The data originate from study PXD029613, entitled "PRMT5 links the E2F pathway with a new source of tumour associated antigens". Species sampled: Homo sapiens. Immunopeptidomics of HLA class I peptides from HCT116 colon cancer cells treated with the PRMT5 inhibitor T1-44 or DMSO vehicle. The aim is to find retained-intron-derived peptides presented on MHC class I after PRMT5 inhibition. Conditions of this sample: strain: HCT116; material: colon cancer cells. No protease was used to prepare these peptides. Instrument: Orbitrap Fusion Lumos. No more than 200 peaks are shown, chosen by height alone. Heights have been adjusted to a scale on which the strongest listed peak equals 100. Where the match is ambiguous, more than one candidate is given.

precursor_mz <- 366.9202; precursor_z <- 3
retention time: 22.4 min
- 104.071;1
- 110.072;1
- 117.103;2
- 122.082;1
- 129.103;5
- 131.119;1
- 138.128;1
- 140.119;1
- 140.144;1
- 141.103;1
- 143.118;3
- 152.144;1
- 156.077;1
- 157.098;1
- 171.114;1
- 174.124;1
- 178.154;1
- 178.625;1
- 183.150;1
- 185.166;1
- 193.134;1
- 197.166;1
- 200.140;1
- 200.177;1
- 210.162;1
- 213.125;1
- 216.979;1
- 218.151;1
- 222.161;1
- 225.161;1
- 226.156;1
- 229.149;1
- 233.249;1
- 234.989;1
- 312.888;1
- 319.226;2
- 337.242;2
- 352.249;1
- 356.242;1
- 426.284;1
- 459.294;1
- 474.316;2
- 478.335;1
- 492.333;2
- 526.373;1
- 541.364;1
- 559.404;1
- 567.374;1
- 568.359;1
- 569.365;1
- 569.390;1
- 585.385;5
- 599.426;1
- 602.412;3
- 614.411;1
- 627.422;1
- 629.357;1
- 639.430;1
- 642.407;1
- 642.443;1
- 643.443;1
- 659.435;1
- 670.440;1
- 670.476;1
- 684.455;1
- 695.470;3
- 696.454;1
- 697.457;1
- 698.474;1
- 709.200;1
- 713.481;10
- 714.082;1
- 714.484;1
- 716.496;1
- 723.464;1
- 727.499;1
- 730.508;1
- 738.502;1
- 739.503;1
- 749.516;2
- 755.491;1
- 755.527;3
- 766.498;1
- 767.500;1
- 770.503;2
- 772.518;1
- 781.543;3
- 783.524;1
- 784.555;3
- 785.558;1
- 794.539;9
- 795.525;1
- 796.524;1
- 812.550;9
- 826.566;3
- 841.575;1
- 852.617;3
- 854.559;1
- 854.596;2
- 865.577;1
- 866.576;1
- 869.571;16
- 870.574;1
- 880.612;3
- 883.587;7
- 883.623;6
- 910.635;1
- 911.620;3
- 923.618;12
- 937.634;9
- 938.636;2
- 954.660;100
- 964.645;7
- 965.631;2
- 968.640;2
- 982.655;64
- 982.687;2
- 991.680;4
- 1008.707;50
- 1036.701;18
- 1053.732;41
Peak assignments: 117.103 = y1 | 200.140 = b2 | 356.242 = b3 | 178.625 = b3++ | 229.149 = b4++ | 585.385 = b5 | 713.481 = b6 | 812.550 = b7 | 869.571 = b8 | 982.655 = b9 | 567.374 = b5-H2O | 568.359 = b5-NH3 | 695.470 = b6-H2O | 696.454 = b6-NH3 | 794.539 = b7-H2O | 795.525 = b7-NH3 | 426.284 = b8-H2O++ | 964.645 = b9-H2O | 965.631 = b9-NH3 | 784.555 = a7 | 841.575 = a8 | 954.660 = a9 | 569.365 = b5-NH3 M+1 | 697.457 = b6-NH3 M+1 | 714.484 = b6 M+1 | 785.558 = a7 M+1 | 796.524 = b7-NH3 M+1 | 870.574 = b8 M+1
Proposed peptides:
1. AKRTKKVGIV-(amid) (confidence 99%)
PTMs: amidation on the C-terminus; Molecular formula: C49H95N17O11; Calculated monoisotopic mass: 1097.7397 Da; Matched intensity: 52%; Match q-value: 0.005; Measured neutral mass: 1097.739 Da; Residues the ladder does not order: A1-K2